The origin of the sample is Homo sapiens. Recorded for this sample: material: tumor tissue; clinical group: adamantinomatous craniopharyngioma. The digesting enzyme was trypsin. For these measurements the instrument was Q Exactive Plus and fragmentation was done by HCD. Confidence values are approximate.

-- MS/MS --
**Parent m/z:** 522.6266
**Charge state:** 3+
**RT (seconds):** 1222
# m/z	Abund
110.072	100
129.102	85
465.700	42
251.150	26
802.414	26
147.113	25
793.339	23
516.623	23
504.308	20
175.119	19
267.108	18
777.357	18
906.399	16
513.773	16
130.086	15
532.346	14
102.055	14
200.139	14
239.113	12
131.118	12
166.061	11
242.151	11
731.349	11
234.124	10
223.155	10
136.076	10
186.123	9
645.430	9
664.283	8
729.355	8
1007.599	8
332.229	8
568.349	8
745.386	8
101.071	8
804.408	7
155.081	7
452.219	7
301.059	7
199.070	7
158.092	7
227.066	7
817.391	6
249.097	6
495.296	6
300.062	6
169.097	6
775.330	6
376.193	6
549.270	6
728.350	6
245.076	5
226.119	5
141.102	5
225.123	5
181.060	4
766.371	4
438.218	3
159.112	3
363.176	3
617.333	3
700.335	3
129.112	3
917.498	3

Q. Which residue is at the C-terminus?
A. Lysine, written K.

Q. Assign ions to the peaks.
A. {"y(1) +K": 147.113, "y(2) +K(+57.02)": 332.229, "y(4) +TV": 532.346, "y(5) +L": 645.430, "y(9)": 1007.599, "y(9)²⁺": 504.308, "y(10)²⁺ +K": 568.349, "b(2) +ED": 245.076, "y(1)-H2O": 129.102, "y(1)-NH3": 130.086, "y(9)-H2O²⁺": 495.296, "b(2)-H2O": 227.066, "b(8)-H2O": 766.371, "b(9)-H2O²⁺": 452.219, "a(1)": 102.055, "parent-H2O³⁺": 516.623, "int. PGA": 226.119, "int. PGAH": 363.176, "immonium H": 110.072}

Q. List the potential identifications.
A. EDSVKPGAHLTVK(+57.02)K, 0.90

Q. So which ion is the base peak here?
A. m/z 110.072 is identified as immonium H, representing the immonium ion of histidine.

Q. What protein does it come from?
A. Heterogeneous nuclear ribonucleoprotein A3 (HNRNPA3, P51991), residues 114 to 127.

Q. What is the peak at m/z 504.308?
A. Identity of m/z 504.308: y(9)²⁺ - the last 9 residues (PGAHLTVKK), charge 2+.

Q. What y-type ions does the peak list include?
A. y1, y2, y4, y5, y9 and y10.